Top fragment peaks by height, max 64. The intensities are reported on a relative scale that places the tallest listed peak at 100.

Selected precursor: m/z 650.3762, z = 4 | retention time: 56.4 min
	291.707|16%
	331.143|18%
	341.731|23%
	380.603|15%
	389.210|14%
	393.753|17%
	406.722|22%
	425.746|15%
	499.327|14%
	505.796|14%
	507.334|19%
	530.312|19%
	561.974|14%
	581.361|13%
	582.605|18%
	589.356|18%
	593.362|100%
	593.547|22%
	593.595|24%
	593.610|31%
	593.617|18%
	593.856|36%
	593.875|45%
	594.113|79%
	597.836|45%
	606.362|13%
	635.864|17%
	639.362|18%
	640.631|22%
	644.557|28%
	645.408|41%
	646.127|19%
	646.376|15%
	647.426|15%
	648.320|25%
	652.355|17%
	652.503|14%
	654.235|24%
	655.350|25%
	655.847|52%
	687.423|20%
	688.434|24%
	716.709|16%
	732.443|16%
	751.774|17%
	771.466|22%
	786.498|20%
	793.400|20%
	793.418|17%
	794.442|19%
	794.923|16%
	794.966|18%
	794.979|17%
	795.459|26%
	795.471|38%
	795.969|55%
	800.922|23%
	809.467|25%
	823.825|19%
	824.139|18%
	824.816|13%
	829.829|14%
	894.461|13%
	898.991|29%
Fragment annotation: y8(2+) (507.334) | y10(2+) +LY (645.408) | y13(2+) +PSD (794.966) | y13(3+) (530.312) | y20(4+) (593.362) | b7(2+) (406.722) | b9(2+) +VV (505.796) | b11(2+) +PS (597.836) | b12(2+) +D (655.350) | b14(2+) +LY (793.418) | y5-NH3 (687.423) | y6-NH3 (786.498) | y6-NH3(2+) (393.753) | parent-NH3(4+) (646.127) | y20(4+) iso1 (593.610) | y20(4+) iso2 (593.856) | parent-NH3(4+) iso1 (646.376)
What it could be:
1) [Acetyl]-ADTGLRRVVPSDLYPLVLRFLR [weak, 60%]
2) anything else [weak, 40%]
Neutral mass: 2597.476 Da

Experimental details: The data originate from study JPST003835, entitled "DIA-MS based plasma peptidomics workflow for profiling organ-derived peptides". Sample origin: Mus musculus. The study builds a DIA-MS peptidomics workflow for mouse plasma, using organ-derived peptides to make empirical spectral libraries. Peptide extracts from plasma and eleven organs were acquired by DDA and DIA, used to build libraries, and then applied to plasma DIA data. Enzyme: none (no digestion step). Measurements were performed with timsTOF HT as the instrument.